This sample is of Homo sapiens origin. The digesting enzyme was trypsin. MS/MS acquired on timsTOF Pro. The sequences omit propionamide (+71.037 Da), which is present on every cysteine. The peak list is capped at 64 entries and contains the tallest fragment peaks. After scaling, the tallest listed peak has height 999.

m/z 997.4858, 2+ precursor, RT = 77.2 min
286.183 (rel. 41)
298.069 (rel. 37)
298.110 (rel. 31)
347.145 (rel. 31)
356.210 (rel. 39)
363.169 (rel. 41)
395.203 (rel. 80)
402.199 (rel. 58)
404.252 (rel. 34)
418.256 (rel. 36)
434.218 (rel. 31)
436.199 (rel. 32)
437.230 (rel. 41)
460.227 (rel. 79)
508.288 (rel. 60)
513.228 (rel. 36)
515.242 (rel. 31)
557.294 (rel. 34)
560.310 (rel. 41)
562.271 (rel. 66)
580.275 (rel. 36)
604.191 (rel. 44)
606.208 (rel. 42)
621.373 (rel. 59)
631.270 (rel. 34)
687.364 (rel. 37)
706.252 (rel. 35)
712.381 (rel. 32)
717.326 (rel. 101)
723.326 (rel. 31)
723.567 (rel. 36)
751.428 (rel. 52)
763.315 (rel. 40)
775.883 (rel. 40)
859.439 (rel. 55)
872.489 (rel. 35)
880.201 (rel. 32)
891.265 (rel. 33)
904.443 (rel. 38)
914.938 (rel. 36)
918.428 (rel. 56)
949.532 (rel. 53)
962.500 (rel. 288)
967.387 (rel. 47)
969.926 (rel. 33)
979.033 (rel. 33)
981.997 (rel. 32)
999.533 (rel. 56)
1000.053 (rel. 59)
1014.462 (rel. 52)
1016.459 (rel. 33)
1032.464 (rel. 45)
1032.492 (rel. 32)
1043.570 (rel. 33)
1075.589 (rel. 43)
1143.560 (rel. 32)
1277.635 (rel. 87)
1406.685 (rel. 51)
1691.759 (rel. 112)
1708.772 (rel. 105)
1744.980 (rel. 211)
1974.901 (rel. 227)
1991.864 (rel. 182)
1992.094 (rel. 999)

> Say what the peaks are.
395.203 [y_3], 508.288 [y_4], 621.373 [y_5], 962.500 [y_8], 1075.589 [y_9], 1277.635 [y_11], 1406.685 [y_12], 1708.772 [y_14], 904.443 [y_15++], 460.227 [b_4], 717.326 [b_6], 1032.464 [b_9], 1691.759 [y_14-NH3], 1014.462 [b_9-H2O]

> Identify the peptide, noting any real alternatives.
SVVCQESDLPDELLYGR - firm, 99%

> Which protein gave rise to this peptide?
LanC-like protein 2 (LANCL2, Q9NS86), residues 184 to 200.

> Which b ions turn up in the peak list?
b4, b6 and b9.